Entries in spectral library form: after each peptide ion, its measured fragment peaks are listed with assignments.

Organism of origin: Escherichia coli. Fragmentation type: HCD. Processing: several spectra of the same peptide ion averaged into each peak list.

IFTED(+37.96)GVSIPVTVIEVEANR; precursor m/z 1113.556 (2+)
-----
[175.120, 19%] y1+
[183.150, 6%]
[211.144, 4%]
[212.104, 5%]
[215.140, 4%]
[228.134, 3%]
[229.155, 12%]
[230.115, 6%]
[233.165, 8%] a2+
[244.130, 9%] int. GVS
[245.113, 6%]
[261.159, 12%] b2+
[272.134, 3%] y2-NH3+
[288.120, 4%]
[296.198, 3%]
[326.209, 8%]
[327.132, 5%]
[337.225, 9%]
[341.185, 3%]
[343.199, 4%]
[360.198, 18%] y3+
[365.220, 12%]
[428.215, 4%]
[480.247, 5%]
[489.242, 8%] y4+
[588.312, 13%] y5+
[594.328, 12%]
[644.238, 5%] b5+
[699.346, 5%] y6-H2O+
[717.354, 8%] y6+
[779.902, 7%]
[788.905, 35%]
[793.439, 4%]
[802.410, 5%]
[810.917, 30%]
[828.901, 7%]
[830.436, 5%] y7+
[837.417, 3%]
[837.908, 4%]
[846.418, 5%]
[850.913, 4%]
[852.473, 3%]
[859.924, 4%] y16-NH3++
[868.433, 5%] y16++
[926.487, 19%]
[929.507, 4%] y8+
[944.465, 3%]
[989.573, 13%]
[1030.542, 6%] y9+
[1045.511, 9%]
[1051.517, 17%]
[1054.523, 4%]
[1060.524, 54%]
[1061.508, 4%]
[1067.531, 6%]
[1069.527, 44%]
[1073.536, 20%]
[1076.538, 5%]
[1082.538, 78%]
[1085.555, 3%]
[1091.543, 100%]
[1095.547, 15%]
[1098.551, 4%]
[1104.558, 52%] precursor-H2O++
[1106.588, 4%]
[1182.653, 6%]
[1226.677, 45%] y11+
[1426.795, 13%] y13+
[1561.816, 19%]
[1582.884, 8%] y15+
[2188.145, 7%]
-----
Match confidence: 0.99

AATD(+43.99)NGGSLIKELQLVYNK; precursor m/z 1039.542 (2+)
-----
[147.114, 37%] y1+
[155.082, 12%]
[175.120, 32%]
[183.150, 13%]
[185.130, 11%]
[186.089, 18%]
[197.131, 13%]
[199.182, 17%]
[200.142, 11%]
[201.125, 20%]
[211.146, 14%]
[215.142, 15%]
[217.137, 14%]
[226.120, 36%] b3-H2O+
[229.157, 17%]
[230.115, 11%]
[244.131, 33%] b3+
[245.132, 22%]
[261.127, 15%]
[261.157, 66%] y2+
[263.141, 15%]
[287.138, 13%]
[310.215, 11%]
[337.227, 20%]
[351.207, 14%]
[357.255, 25%]
[365.223, 29%]
[383.233, 34%]
[407.200, 12%] y3-NH3+
[422.248, 14%]
[424.222, 100%] y3+
[428.220, 29%]
[523.292, 34%] y4+
[567.320, 17%]
[581.341, 15%]
[595.317, 28%]
[609.349, 21%]
[627.362, 15%]
[636.380, 23%] y5+
[680.405, 34%]
[699.276, 14%]
[710.414, 11%]
[710.930, 14%]
[711.449, 20%]
[714.375, 12%]
[716.838, 13%]
[717.337, 15%]
[722.301, 14%]
[738.344, 13%]
[764.439, 13%] y6+
[769.879, 17%] b15-NH3++
[770.377, 23%] b15-NH3++ isotope
[771.835, 20%]
[779.473, 13%]
[781.464, 20%] y14++
[794.449, 16%]
[795.453, 48%]
[812.370, 16%]
[828.880, 13%]
[829.443, 15%]
[838.473, 32%] y15++
[838.987, 23%] y15++ isotope
[839.461, 20%]
[841.480, 16%]
[864.403, 22%]
[891.416, 12%]
[902.001, 21%]
[946.517, 17%]
[968.508, 14%] y17++
[982.543, 28%]
[990.503, 13%]
[991.530, 15%]
[1006.566, 21%] y8+
[1008.558, 19%]
[1017.550, 85%]
[1019.878, 11%]
[1021.540, 12%]
[1022.527, 15%]
[1024.546, 20%]
[1030.540, 67%] precursor-H2O++
[1101.568, 13%]
[1102.586, 13%]
[1118.580, 12%]
[1134.660, 43%] y9+
[1148.577, 12%]
[1166.622, 13%]
[1169.663, 12%]
[1200.607, 27%]
[1211.651, 17%]
[1227.684, 11%]
[1247.749, 23%] y10+
[1313.677, 16%]
[1316.692, 19%]
[1399.754, 18%]
[1441.735, 12%]
[1486.795, 16%]
[1496.766, 28%]
[1504.855, 15%] y13+
[1538.763, 12%] b15-NH3+
[1561.919, 12%] y14+
-----
Match confidence: 0.99